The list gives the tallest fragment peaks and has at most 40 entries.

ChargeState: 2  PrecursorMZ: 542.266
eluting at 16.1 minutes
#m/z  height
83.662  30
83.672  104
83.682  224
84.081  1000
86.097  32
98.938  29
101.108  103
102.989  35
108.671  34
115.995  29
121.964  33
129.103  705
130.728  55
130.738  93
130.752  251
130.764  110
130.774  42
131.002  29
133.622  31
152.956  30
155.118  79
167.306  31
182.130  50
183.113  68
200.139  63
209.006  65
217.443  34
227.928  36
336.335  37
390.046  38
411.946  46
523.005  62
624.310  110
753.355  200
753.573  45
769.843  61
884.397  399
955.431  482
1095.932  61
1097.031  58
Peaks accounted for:
y5	624.310
y6 +E	753.355
y7 +M	884.397
y8 +A	955.431
b2 +KA	200.139
b2-H2O	182.130
b2-NH3	183.113
a1	101.108
immonium K-NH3	84.081
Candidates, best first: {"KAMESQRAY": "99%"}
Modified residues: none | Formula: C45H74N14O15S | Monoisotopic mass: 1082.5179 Da | Backbone bonds with an ion: 4 of 8 | Measured neutral mass: 1082.517 Da | Order not shown by the fragments: S5-Y9

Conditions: This sample is of Homo sapiens origin. Conditions of this sample: material: leukemic blasts; clinical group: acute myeloid leukemia; extract: MHC class I peptides. Enzyme: none (no digestion step). What were the spectra measured on? Q Exactive HF.